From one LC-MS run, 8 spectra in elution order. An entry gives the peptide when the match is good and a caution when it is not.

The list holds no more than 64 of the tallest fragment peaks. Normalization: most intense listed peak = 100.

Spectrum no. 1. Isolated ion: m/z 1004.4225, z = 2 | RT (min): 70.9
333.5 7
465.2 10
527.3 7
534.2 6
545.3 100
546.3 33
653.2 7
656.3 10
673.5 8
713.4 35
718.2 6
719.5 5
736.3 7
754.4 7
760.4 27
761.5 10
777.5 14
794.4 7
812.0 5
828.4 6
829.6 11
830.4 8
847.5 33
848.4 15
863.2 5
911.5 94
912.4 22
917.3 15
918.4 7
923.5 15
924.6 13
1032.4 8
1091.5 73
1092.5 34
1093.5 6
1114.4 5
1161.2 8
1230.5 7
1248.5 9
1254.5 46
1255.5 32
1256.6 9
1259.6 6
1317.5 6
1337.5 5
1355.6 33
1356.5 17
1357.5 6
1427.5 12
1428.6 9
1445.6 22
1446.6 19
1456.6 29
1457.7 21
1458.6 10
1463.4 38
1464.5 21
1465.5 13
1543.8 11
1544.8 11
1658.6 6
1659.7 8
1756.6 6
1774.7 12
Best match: ADYN[+0.9840]STTYDESSQPDVSK (highly likely)
Theoretical neutral mass: 2006.8229 Da; Matched intensity: 77%
Matched peaks:
333.5 7 ?
465.2 10 b4
527.3 7 y5-18
534.2 6 b5-18
545.3 100 y5
546.3 33 y5 isotope
653.2 7 b6
656.3 10 y6-17
673.5 8 y6
713.4 35 ?
718.2 6 ?
719.5 5 ?
736.3 7 b7-18
754.4 7 b7
760.4 27 y7
761.5 10 y7 isotope
777.5 14 ?
794.4 7 ?
812.0 5 ?
828.4 6 ?
829.6 11 ?
830.4 8 ?
847.5 33 y8
848.4 15 y8 isotope
863.2 5 ?
911.5 94 y16^2+
912.4 22 ?
917.3 15 b8
918.4 7 b8 isotope
923.5 15 ?
924.6 13 ?
1032.4 8 b9
1091.5 73 y10
1092.5 34 y10 isotope
1093.5 6 ?
1114.4 5 ?
1161.2 8 ?
1230.5 7 b11-18
1248.5 9 b11
1254.5 46 y11
1255.5 32 y11 isotope
1256.6 9 ?
1259.6 6 ?
1317.5 6 b12-18
1337.5 5 y12-18
1355.6 33 y12
1356.5 17 y12 isotope
1357.5 6 ?
1427.5 12 ?
1428.6 9 ?
1445.6 22 b13-18
1446.6 19 b13-18 isotope
1456.6 29 y13
1457.7 21 y13 isotope
1458.6 10 ?
1463.4 38 b13
1464.5 21 b13 isotope
1465.5 13 ?
1543.8 11 y14
1544.8 11 y14 isotope
1658.6 6 ?
1659.7 8 ?
1756.6 6 b16-18
1774.7 12 b16

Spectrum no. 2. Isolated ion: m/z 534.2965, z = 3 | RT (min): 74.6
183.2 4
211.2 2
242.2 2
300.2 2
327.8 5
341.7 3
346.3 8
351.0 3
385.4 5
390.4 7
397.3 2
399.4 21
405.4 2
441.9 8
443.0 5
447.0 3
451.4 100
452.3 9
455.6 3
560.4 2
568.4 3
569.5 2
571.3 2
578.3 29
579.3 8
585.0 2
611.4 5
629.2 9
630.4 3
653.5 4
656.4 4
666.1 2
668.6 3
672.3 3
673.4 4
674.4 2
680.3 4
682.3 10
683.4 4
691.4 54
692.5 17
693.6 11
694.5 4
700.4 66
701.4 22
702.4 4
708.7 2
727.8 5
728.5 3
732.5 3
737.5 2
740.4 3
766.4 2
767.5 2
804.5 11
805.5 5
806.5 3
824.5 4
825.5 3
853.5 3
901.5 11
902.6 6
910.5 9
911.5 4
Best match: ERELTAPILDK[+57.0215]MK (more likely than not)
Matched peaks:
183.2 4 ?
211.2 2 ?
242.2 2 ?
300.2 2 ?
327.8 5 ?
341.7 3 ?
346.3 8 y5^2+
351.0 3 ?
385.4 5 ?
390.4 7 ?
397.3 2 ?
399.4 21 b7^2+
405.4 2 ?
441.9 8 ?
443.0 5 ?
447.0 3 ?
451.4 100 y7^2+
452.3 9 ?
455.6 3 ?
560.4 2 ?
568.4 3 ?
569.5 2 ?
571.3 2 ?
578.3 29 y4
579.3 8 y4 isotope
585.0 2 ?
611.4 5 ?
629.2 9 b5
630.4 3 b5 isotope
653.5 4 ?
656.4 4 ?
666.1 2 ?
668.6 3 ?
672.3 3 ?
673.4 4 ?
674.4 2 ?
680.3 4 ?
682.3 10 b6-18
683.4 4 ?
691.4 54 y5
692.5 17 y5 isotope
693.6 11 ?
694.5 4 ?
700.4 66 b6
701.4 22 b6 isotope
702.4 4 ?
708.7 2 ?
727.8 5 ?
728.5 3 ?
732.5 3 ?
737.5 2 ?
740.4 3 ?
766.4 2 ?
767.5 2 ?
804.5 11 y6
805.5 5 y6 isotope
806.5 3 ?
824.5 4 ?
825.5 3 ?
853.5 3 ?
901.5 11 y7
902.6 6 y7 isotope
910.5 9 b8
911.5 4 b8 isotope

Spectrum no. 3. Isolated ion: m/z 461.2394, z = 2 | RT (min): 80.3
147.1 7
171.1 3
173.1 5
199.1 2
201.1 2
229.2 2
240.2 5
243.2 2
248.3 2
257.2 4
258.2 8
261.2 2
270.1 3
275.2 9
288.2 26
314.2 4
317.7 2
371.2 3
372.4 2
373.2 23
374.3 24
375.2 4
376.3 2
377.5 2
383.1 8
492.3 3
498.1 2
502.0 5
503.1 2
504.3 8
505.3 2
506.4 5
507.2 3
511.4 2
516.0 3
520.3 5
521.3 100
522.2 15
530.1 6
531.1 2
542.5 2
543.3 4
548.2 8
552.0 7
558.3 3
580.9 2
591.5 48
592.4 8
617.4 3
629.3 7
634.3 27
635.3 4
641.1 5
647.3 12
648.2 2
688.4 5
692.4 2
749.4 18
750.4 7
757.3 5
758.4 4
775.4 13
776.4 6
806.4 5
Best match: N[+0.9840]GDIFVQK (almost certain)
Theoretical neutral mass: 920.4603 Da; Matched intensity: 68%
Matched peaks:
147.1 7 y1
171.1 3 ?
173.1 5 b2
199.1 2 ?
201.1 2 ?
229.2 2 ?
240.2 5 ?
243.2 2 ?
248.3 2 ?
257.2 4 ?
258.2 8 ?
261.2 2 ?
270.1 3 b3-18
275.2 9 y2
288.2 26 b3
314.2 4 ?
317.7 2 ?
371.2 3 ?
372.4 2 ?
373.2 23 a4
374.3 24 y3
375.2 4 ?
376.3 2 ?
377.5 2 ?
383.1 8 b4-18
492.3 3 ?
498.1 2 ?
502.0 5 ?
503.1 2 ?
504.3 8 y4-17
505.3 2 y4-17 isotope
506.4 5 ?
507.2 3 ?
511.4 2 ?
516.0 3 ?
520.3 5 a5
521.3 100 y4
522.2 15 y4 isotope
530.1 6 b5-18
531.1 2 ?
542.5 2 ?
543.3 4 ?
548.2 8 b5
552.0 7 ?
558.3 3 ?
580.9 2 ?
591.5 48 ?
592.4 8 ?
617.4 3 y5-17
629.3 7 b6-18
634.3 27 y5
635.3 4 y5 isotope
641.1 5 ?
647.3 12 b6
648.2 2 b6 isotope
688.4 5 ?
692.4 2 ?
749.4 18 y6
750.4 7 y6 isotope
757.3 5 b7-18
758.4 4 ?
775.4 13 b7
776.4 6 b7 isotope
806.4 5 y7

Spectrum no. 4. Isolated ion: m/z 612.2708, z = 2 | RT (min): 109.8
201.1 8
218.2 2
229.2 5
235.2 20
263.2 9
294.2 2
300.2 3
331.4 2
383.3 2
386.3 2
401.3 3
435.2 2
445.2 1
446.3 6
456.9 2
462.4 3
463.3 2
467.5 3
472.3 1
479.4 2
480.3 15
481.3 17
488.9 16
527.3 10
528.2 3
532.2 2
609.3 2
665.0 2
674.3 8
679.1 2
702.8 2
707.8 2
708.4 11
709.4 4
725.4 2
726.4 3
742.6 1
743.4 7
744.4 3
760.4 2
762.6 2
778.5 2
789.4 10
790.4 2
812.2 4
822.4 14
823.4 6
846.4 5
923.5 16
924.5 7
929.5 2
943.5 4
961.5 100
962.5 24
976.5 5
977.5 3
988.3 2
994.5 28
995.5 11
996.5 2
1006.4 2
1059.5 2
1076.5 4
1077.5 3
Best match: DFN[+0.9840]GDDLDLAK (highly likely)
Theoretical neutral mass: 1222.5354 Da; Matched intensity: 50%
Matched peaks:
201.1 8 y2-17
218.2 2 y2
229.2 5 ?
235.2 20 a2
263.2 9 b2
294.2 2 ?
300.2 3 ?
331.4 2 y3
383.3 2 ?
386.3 2 ?
401.3 3 ?
435.2 2 b4
445.2 1 ?
446.3 6 y4
456.9 2 ?
462.4 3 ?
463.3 2 ?
467.5 3 ?
472.3 1 ?
479.4 2 ?
480.3 15 ?
481.3 17 y9^2+
488.9 16 ?
527.3 10 ?
528.2 3 ?
532.2 2 b5-18
609.3 2 ?
665.0 2 ?
674.3 8 y6
679.1 2 ?
702.8 2 ?
707.8 2 ?
708.4 11 ?
709.4 4 ?
725.4 2 ?
726.4 3 ?
742.6 1 ?
743.4 7 ?
744.4 3 ?
760.4 2 ?
762.6 2 ?
778.5 2 ?
789.4 10 y7
790.4 2 y7 isotope
812.2 4 ?
822.4 14 ?
823.4 6 ?
846.4 5 y8
923.5 16 ?
924.5 7 ?
929.5 2 ?
943.5 4 y9-18
961.5 100 y9
962.5 24 y9 isotope
976.5 5 ?
977.5 3 ?
988.3 2 ?
994.5 28 ?
995.5 11 ?
996.5 2 ?
1006.4 2 b9
1059.5 2 b10-18
1076.5 4 ?
1077.5 3 ?

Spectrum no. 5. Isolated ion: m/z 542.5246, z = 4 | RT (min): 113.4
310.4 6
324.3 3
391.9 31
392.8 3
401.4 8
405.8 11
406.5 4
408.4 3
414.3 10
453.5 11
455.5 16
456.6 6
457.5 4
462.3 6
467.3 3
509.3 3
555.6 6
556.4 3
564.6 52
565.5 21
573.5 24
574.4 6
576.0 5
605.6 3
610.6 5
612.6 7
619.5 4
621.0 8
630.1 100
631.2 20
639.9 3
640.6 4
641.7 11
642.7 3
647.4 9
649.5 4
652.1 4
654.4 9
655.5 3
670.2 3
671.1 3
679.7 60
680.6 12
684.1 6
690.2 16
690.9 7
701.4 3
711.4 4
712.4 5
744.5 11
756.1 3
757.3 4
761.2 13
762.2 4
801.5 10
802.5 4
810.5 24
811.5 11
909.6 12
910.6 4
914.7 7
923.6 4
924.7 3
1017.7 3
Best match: VDREFYVLQSEFYTK[+58.0055]GK (more likely than not); VDREFYVLQSEFYTKGK[+58.0055] (less likely)
These differ only in where the modification sits.
Matched peaks under the best match:
310.4 6 ?
324.3 3 ?
391.9 31 ?
392.8 3 ?
401.4 8 y6^2+
405.8 11 b6^2+
406.5 4 ?
408.4 3 ?
414.3 10 ?
453.5 11 y11^3+
455.5 16 b7^2+
456.6 6 ?
457.5 4 ?
462.3 6 ?
467.3 3 ?
509.3 3 y8^2+
555.6 6 ?
556.4 3 ?
564.6 52 ?
565.5 21 ?
573.5 24 y9^2+
574.4 6 ?
576.0 5 b9^2+
605.6 3 ?
610.6 5 ?
612.6 7 ?
619.5 4 ?
621.0 8 y10-18^2+
630.1 100 y10^2+
631.2 20 ?
639.9 3 ?
640.6 4 ?
641.7 11 ?
642.7 3 ?
647.4 9 b5
649.5 4 ?
652.1 4 ?
654.4 9 y5
655.5 3 y5 isotope
670.2 3 ?
671.1 3 ?
679.7 60 y11^2+
680.6 12 ?
684.1 6 ?
690.2 16 y16^3+
690.9 7 ?
701.4 3 ?
711.4 4 ?
712.4 5 ?
744.5 11 ?
756.1 3 ?
757.3 4 ?
761.2 13 y12^2+
762.2 4 ?
801.5 10 y6
802.5 4 y6 isotope
810.5 24 b6
811.5 11 b6 isotope
909.6 12 b7
910.6 4 b7 isotope
914.7 7 ?
923.6 4 ?
924.7 3 ?
1017.7 3 y8

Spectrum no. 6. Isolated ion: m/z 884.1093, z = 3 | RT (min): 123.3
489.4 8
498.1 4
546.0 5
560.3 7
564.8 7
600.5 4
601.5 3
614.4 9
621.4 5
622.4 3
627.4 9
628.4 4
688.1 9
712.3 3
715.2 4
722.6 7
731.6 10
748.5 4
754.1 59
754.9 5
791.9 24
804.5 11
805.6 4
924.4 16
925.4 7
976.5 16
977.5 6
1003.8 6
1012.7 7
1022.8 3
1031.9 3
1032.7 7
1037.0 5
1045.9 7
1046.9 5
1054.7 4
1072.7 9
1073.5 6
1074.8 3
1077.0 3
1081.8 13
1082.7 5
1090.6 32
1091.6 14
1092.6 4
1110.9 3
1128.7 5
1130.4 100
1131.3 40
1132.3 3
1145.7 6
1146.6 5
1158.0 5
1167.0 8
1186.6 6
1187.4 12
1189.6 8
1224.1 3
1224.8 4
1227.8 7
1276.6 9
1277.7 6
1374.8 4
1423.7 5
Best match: IRVEEPTVGM[+15.9949]VFSVNN[+0.9840]GPFAGLDGK (highly likely)
Theoretical neutral mass: 2649.3109 Da; Matched intensity: 41%
Matched peaks:
489.4 8 y5
498.1 4 ?
546.0 5 ?
560.3 7 y6
564.8 7 b10^2+
600.5 4 ?
601.5 3 ?
614.4 9 b11^2+
621.4 5 ?
622.4 3 ?
627.4 9 b5
628.4 4 b5 isotope
688.1 9 b12^2+
712.3 3 y14^2+
715.2 4 ?
722.6 7 ?
731.6 10 b13^2+
748.5 4 ?
754.1 59 ?
754.9 5 ?
791.9 24 ?
804.5 11 y8
805.6 4 y8 isotope
924.4 16 b17^2+ or b8
925.4 7 ?
976.5 16 y10
977.5 6 y10 isotope
1003.8 6 ?
1012.7 7 y20^2+
1022.8 3 ?
1031.9 3 ?
1032.7 7 ?
1037.0 5 ?
1045.9 7 ?
1046.9 5 ?
1054.7 4 ?
1072.7 9 b20-18^2+
1073.5 6 ?
1074.8 3 ?
1077.0 3 y21^2+
1081.8 13 b20^2+
1082.7 5 ?
1090.6 32 y11
1091.6 14 y11 isotope
1092.6 4 ?
1110.9 3 ?
1128.7 5 b10
1130.4 100 ?
1131.3 40 ?
1132.3 3 ?
1145.7 6 ?
1146.6 5 ?
1158.0 5 ?
1167.0 8 b22^2+
1186.6 6 ?
1187.4 12 ?
1189.6 8 y12
1224.1 3 b23^2+
1224.8 4 ?
1227.8 7 b11
1276.6 9 y13
1277.7 6 y13 isotope
1374.8 4 b12
1423.7 5 y14

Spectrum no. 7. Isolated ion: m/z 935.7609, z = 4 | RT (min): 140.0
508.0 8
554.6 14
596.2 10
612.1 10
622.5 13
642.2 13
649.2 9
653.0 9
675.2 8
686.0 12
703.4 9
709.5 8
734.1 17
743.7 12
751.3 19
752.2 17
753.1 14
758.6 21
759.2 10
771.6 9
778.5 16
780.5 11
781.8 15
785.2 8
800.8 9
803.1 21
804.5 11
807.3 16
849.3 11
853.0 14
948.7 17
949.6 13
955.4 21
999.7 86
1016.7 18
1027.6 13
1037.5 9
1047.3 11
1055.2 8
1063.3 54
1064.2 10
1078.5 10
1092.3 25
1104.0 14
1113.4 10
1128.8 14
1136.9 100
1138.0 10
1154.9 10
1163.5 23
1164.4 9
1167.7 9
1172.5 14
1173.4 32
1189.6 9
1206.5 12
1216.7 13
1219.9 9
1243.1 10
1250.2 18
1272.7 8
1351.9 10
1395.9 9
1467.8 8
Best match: KIEEIINVIDDIAFQTNLLALNAAVEAARAGEQGK isolated at M+2 (about even); KIEEIINVIDDIAFQTN[+0.9840]LLALNAAVEAARAGEQGK isolated at M+1 (less likely); KIEEIINVIDDIAFQTNLLALN[+0.9840]AAVEAARAGEQGK isolated at M+1 (less likely)
Deamidation and a 13C precursor both add about 1 Da.
Matched peaks under the best match:
508.0 8 ?
554.6 14 ?
596.2 10 b5-17
612.1 10 ?
622.5 13 ?
642.2 13 ?
649.2 9 ?
653.0 9 ?
675.2 8 ?
686.0 12 ?
703.4 9 ?
709.5 8 b6-17 or y21^3+
734.1 17 b13^2+
743.7 12 ?
751.3 19 ?
752.2 17 ?
753.1 14 ?
758.6 21 ?
759.2 10 ?
771.6 9 ?
778.5 16 y16^2+
780.5 11 ?
781.8 15 ?
785.2 8 ?
800.8 9 ?
803.1 21 ?
804.5 11 ?
807.3 16 ?
849.3 11 ?
853.0 14 ?
948.7 17 y19^2+
949.6 13 ?
955.4 21 ?
999.7 86 ?
1016.7 18 ?
1027.6 13 ?
1037.5 9 ?
1047.3 11 ?
1055.2 8 ?
1063.3 54 y21^2+
1064.2 10 ?
1078.5 10 ?
1092.3 25 b19^2+
1104.0 14 ?
1113.4 10 ?
1128.8 14 ?
1136.9 100 y22^2+
1138.0 10 ?
1154.9 10 ?
1163.5 23 ?
1164.4 9 ?
1167.7 9 b10
1172.5 14 ?
1173.4 32 ?
1189.6 9 ?
1206.5 12 ?
1216.7 13 ?
1219.9 9 ?
1243.1 10 ?
1250.2 18 ?
1272.7 8 ?
1351.9 10 ?
1395.9 9 b12
1467.8 8 y15-17

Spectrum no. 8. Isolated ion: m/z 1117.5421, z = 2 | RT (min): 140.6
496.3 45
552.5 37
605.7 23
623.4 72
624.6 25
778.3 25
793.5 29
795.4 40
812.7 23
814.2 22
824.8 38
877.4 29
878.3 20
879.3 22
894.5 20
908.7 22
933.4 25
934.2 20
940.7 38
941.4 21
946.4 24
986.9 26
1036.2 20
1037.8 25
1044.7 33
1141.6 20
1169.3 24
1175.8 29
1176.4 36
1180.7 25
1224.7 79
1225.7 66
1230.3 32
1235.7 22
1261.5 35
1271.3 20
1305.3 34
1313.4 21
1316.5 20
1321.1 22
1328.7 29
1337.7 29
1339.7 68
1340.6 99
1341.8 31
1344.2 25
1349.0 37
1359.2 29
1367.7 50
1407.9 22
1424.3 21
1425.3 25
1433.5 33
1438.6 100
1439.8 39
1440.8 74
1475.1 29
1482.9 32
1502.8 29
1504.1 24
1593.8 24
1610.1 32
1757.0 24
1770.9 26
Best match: NTDFFGLVDGLN[+0.9840]FAVQYQGK (more likely than not)
Matched peaks:
496.3 45 ?
552.5 37 ?
605.7 23 ?
623.4 72 y5
624.6 25 ?
778.3 25 b7-17
793.5 29 y7
795.4 40 b7
812.7 23 ?
814.2 22 ?
824.8 38 ?
877.4 29 b8-17
878.3 20 b8-17 isotope
879.3 22 y16^2+
894.5 20 b8
908.7 22 ?
933.4 25 ?
934.2 20 ?
940.7 38 y8
941.4 21 ?
946.4 24 ?
986.9 26 ?
1036.2 20 ?
1037.8 25 ?
1044.7 33 ?
1141.6 20 ?
1169.3 24 ?
1175.8 29 ?
1176.4 36 ?
1180.7 25 ?
1224.7 79 ?
1225.7 66 y11
1230.3 32 ?
1235.7 22 ?
1261.5 35 ?
1271.3 20 ?
1305.3 34 ?
1313.4 21 ?
1316.5 20 ?
1321.1 22 ?
1328.7 29 ?
1337.7 29 ?
1339.7 68 ?
1340.6 99 y12
1341.8 31 ?
1344.2 25 ?
1349.0 37 ?
1359.2 29 ?
1367.7 50 ?
1407.9 22 ?
1424.3 21 ?
1425.3 25 ?
1433.5 33 ?
1438.6 100 ?
1439.8 39 y13
1440.8 74 ?
1475.1 29 ?
1482.9 32 ?
1502.8 29 ?
1504.1 24 ?
1593.8 24 b15-18
1610.1 32 y15
1757.0 24 y16
1770.9 26 ?

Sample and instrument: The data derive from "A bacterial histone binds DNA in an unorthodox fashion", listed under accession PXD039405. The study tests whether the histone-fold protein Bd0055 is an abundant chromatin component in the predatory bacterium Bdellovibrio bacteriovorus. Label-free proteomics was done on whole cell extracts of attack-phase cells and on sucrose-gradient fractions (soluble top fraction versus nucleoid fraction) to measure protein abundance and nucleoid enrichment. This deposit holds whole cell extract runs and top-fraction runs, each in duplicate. The sample: organism: Bdellovibrio bacteriovorus; material: cells; extract: sucrose gradient top fraction (soluble cytosolic proteins); method: LTQ Orbitrap Velos, CID, 120 min stepped gradient. The protease here was trypsin. Fragmentation was done with CID. Fragment masses are of low resolution, good to about 0.5 m/z.